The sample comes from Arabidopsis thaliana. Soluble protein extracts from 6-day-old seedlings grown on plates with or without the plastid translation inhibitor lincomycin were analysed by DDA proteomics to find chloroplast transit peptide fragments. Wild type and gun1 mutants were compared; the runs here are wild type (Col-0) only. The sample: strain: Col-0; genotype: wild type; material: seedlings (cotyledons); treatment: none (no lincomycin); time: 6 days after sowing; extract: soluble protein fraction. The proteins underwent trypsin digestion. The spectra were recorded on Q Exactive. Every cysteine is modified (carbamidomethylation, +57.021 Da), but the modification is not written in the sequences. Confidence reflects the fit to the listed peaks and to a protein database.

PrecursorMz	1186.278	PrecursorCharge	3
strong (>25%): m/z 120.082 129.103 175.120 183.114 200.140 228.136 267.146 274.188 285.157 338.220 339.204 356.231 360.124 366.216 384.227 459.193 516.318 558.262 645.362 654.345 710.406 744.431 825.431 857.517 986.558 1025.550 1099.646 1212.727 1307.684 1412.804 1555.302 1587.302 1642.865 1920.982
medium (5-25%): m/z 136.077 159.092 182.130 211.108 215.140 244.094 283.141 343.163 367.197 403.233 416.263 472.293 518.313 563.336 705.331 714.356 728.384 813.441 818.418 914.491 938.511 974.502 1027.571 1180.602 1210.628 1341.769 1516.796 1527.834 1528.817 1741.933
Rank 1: QVGVPDM[+15.9949]VVFLNKEDQVDDAELLELVELEVR
P(correct): 0.99
Chemical formula: C156H254N38O54S | Monoisotopic mass: 3555.8018 Da | Intensity explained: 59% | Bond coverage: 18 of 30 | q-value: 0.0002
Ions assigned: 285.157 is b3+ | 986.558 is y8+ | 228.136 is b2+ | 1099.646 is y9+ | 200.140 is a2+ | 744.431 is y6+ | 645.362 is y5+ | 120.082 is immonium F | 366.216 is b4-H2O+ | 857.517 is y7+ | 175.120 is y1+ | 384.227 is b4+ | 558.262 is int. PDM[+15.9949]VV | 1587.302 is y27++ | 1212.727 is y10+ | 459.193 is int. VPDM[+15.9949] | 360.124 is int. PDM[+15.9949] | 1642.865 is y14+ | 1412.804 is y12+ | 356.231 is a4+ | 1555.302 is y27-CH4SO++ | 274.188 is y2+ | 267.146 is b3-H2O+ | 516.318 is y4+ | 1341.769 is y11+ | 1527.834 is y13+ | 244.094 is int. DQ | 403.233 is y3+ | 705.331 is int. PDM[+15.9949]VVF | 211.108 is b2-NH3+ | 343.163 is int. DQV | 367.197 is b4-NH3+ | 1741.933 is y15+ | 1180.602 is precursor-NH3+++